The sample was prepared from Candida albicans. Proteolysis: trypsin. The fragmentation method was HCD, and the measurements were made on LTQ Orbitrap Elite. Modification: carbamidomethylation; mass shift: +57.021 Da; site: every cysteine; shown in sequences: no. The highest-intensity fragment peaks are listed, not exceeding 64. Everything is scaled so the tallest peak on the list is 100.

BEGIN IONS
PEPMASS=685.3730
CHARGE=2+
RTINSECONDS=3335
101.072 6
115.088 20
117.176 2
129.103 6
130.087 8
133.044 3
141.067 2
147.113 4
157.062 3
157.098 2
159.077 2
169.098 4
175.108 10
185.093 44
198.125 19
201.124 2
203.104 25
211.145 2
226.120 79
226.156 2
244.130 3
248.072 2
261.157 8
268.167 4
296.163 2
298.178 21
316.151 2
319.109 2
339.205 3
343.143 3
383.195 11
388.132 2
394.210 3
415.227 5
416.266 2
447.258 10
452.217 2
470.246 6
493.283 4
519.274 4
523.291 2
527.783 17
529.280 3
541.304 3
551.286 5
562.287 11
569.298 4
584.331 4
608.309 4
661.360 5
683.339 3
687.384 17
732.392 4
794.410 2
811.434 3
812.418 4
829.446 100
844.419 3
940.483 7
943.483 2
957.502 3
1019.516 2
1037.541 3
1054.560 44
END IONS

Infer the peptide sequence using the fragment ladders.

With m/z 685.3730 and charge 2+, the precursor has a neutral mass of 1368.731 Da.

y fragments, read from the C-terminus, starting with one water and one proton (19.018):
y1 147.113: +128.095 = K
y2 261.157: +114.044 = N
y4 447.258: +186.101 = maybe S + V; order not shown
y5 562.287: +115.029 = D
y6 661.360: +99.073 = V
y7 732.392: +71.032 = A
y8 829.446: +97.054 = P
y9 957.502: +128.056 = Q
y10 1054.560: +97.058 = P
From the final y ion to the whole peptide (MH+): 315.18 = a stretch of undetermined residues

b series, reading in from the N-terminus, initial value a proton (1.007):
b2 203.104: +202.097 = maybe A + M, or T + T; order not shown
b(n) 541.304: +338.200 = a stretch of undetermined residues

b 203.104 plus y 1054.560 differs from the neutral mass plus two protons by 113.08 = L/I

So far the sequence reads {202.097}LPQPAVD{186.101}NK, with masses in place of the unread parts. Leu and Ile weigh the same, so both are written L.

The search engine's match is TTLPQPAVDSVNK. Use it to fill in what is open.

The gap of 202.097 is TT, calculated 202.095.
The gap of 186.101 is SV, calculated 186.100.
Whole peptide: calculated 1368.725 Da, measured 1368.731.

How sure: 0.99
Annotation: 829.446 y8 | 226.120 internal-PQ | 185.093 b2-H2O | 1054.560 y10 | 203.104 b2 | 298.178 b3-H2O | 198.125 internal-PQ-CO | 527.783 y10²⁺ | 383.195 internal-PAVD | 562.287 y5 | 447.258 y4 | 175.108 a2 | 261.157 y2 | 130.087 y1-NH3 | 940.483 y9-NH3 | 129.103 y1-H2O | 101.072 imm Q | 470.246 y9-H2O²⁺ | 661.360 y6 | 415.227 y8²⁺ | 268.167 internal-PAV | 519.274 y10-NH3²⁺ | 169.098 internal-PA | 812.418 y8-NH3 | 147.113 y1 | 608.309 internal-PQPAVD | 493.283 internal-PQPAV | 569.298 internal-PAVDSV | 584.331 y11²⁺ | 732.392 y7 | 811.434 y8-H2O | 339.205 internal-LPQ | 541.304 b5 | 244.130 y2-NH3 | 394.210 internal-PQPA | 957.502 y9 | 1037.541 y10-NH3 | 211.145 internal-LP | 523.291 b5-H2O